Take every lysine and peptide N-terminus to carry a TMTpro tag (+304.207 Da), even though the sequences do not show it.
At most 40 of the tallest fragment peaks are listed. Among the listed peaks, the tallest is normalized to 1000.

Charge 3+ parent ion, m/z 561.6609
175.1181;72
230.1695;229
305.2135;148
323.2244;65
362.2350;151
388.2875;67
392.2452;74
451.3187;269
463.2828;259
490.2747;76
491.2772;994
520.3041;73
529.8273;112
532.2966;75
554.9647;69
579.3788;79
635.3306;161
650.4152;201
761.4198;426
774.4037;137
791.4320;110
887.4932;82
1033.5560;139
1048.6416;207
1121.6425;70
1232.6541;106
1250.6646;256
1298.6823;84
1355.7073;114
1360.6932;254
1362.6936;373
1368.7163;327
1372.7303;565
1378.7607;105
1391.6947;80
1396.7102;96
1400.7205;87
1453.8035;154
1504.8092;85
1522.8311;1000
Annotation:
451.3187,y1+
1048.6416,y6+
650.4152,y3+
635.3306,b3+
305.2135,cleaved tag
1033.5560,b6+
774.4037,b4-NH3+
791.4320,b4+
1232.6541,b8+
887.4932,b5-NH3+
579.3788,y2+
392.2452,b1+
520.3041,b2+
Possible sequences:
- SQDRLEAQK (confidence 0.99)
PTMs: only the fixed ones
Chemical formula: C59[13C]14H125N17[15N]4O23
Calculated mass: 1681.9608 Da
Mass error: +0.0 ppm
Intensity explained: 22%
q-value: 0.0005
Species: Mus musculus
Precursor neutral mass: 1681.961 Da
Order not shown by the fragments: L5-E6

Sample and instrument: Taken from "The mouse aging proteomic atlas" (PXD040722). This sample is of Mus musculus origin. Sample conditions: strain: C57BL/6J; genotype: wild type; mixed in run: ages 6, 15, 24 and 30 months. Digested with trypsin. The peptides were measured on Orbitrap Fusion Lumos.